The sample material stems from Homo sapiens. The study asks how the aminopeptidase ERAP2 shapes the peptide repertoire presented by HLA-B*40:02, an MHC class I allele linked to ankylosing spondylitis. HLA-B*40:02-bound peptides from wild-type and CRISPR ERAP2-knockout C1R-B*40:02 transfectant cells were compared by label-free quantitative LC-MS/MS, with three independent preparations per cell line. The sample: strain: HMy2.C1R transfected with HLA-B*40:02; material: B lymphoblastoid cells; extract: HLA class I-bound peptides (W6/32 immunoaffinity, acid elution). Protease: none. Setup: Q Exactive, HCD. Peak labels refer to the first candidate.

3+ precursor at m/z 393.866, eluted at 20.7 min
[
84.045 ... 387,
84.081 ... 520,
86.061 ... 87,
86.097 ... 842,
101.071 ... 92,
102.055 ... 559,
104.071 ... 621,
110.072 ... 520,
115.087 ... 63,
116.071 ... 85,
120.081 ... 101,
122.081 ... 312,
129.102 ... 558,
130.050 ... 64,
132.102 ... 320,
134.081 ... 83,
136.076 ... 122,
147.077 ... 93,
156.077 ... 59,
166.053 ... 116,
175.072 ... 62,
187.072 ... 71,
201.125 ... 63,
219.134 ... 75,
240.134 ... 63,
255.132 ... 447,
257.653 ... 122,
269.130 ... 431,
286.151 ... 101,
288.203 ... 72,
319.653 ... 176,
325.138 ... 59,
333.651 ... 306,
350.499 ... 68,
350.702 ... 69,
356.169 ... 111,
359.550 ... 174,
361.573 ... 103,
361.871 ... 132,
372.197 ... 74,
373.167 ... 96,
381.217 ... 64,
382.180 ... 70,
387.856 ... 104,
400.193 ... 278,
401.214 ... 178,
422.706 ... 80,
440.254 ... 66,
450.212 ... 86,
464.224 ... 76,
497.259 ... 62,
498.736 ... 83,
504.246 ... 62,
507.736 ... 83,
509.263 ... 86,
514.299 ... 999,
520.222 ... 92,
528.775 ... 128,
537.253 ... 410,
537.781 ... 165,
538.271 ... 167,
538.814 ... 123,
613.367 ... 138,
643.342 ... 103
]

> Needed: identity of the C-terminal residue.
Leucine or isoleucine [L/I].

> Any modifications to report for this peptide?
None.

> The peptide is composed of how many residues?
It contains 9 residues.

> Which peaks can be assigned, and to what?
m/z 84.045: E-H2O immonium
m/z 86.097: L/I immonium
m/z 102.055: E immonium
m/z 110.072: H immonium
m/z 132.102: y1
m/z 257.653: y4++
m/z 269.130: b4++
m/z 286.151: b2
m/z 288.203: y2
m/z 325.138: b5-NH3++
m/z 333.651: b5++
m/z 372.197: a3
m/z 382.180: b6++
m/z 400.193: b3
m/z 514.299: y4
m/z 520.222: b4-NH3
m/z 537.253: b4
m/z 643.342: y5

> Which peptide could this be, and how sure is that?
RENHEPERL - 0.99